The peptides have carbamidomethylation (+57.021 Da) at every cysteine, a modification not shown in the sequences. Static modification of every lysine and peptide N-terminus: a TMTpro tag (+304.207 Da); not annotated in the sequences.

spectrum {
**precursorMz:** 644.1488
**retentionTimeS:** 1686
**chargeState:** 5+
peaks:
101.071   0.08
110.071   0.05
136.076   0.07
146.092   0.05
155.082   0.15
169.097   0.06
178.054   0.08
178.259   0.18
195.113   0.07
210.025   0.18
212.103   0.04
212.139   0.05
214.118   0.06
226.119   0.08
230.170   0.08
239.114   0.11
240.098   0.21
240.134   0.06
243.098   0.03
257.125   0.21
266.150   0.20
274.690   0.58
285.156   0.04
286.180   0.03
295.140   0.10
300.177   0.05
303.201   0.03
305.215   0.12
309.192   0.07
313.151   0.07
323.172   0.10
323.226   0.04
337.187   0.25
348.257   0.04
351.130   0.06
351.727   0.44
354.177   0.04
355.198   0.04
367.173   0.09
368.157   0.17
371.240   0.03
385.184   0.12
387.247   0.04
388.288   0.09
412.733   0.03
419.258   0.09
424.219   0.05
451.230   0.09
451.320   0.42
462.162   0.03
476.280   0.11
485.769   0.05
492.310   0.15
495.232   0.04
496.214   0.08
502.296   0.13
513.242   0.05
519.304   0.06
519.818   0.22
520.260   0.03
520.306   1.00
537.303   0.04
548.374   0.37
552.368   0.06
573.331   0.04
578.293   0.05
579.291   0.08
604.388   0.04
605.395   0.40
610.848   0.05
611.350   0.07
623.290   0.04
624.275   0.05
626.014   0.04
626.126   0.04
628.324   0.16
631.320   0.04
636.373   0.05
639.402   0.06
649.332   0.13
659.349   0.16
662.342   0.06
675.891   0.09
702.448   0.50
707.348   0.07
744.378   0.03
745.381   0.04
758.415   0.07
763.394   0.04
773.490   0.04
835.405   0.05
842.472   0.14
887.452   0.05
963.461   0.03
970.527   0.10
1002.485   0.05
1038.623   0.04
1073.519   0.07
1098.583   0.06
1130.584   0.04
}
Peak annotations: {"451.320": "y1 +K", "548.374": "y2 +P", "274.690": "y2^2+", "605.395": "y3 +G", "303.201": "y3^2+", "702.448": "y4 +P", "351.727": "y4^2+", "773.490": "y5 +A", "387.247": "y5^2+", "1038.623": "y8 +PPA", "519.818": "y8^2+", "675.891": "y12^2+", "419.258": "b2 +GG", "520.306": "b3 +T", "842.472": "b6 +PPQ", "970.527": "b7 +Q", "1098.583": "b8 +Q", "502.296": "b3-18", "492.310": "a3", "155.082": "PG internal", "169.097": "PA internal", "195.113": "PP internal", "226.119": "PQ internal", "240.134": "PAA internal", "257.125": "QQ internal", "266.150": "PPA internal", "313.151": "PGAS internal", "323.172": "PPQ internal", "337.187": "PPAA internal", "354.177": "PQQ internal", "385.184": "QQQ internal", "424.219": "TPPQ internal", "451.230": "PPQQ internal", "513.242": "QQQQ internal", "579.291": "PPQQQ internal", "707.348": "PPQQQQ internal", "101.071": "imm. Q", "305.215": "whole tag"}
Leading candidate: GGTPPQQQQQQQQQPGASPPAAPGPK
Certainty: 90%
Other possibilities: none found
Calculated mass: 3215.6933 Da
Explained intensity: 62%
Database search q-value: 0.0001
From protein: Glutaminase kidney isoform, mitochondrial (Gls, D3Z7P3)
Position in protein: 86-111
Organism: Mus musculus
Order taken from the database: G1-G2, P4-Q6, P15-S18, P19-A21

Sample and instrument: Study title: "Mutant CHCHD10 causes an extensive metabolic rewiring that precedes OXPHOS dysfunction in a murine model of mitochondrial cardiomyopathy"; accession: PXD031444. Sample organism: Mus musculus. Sample conditions: material: heart. Protease used: trypsin. Fragmentation: HCD; instrument: Orbitrap Fusion Lumos.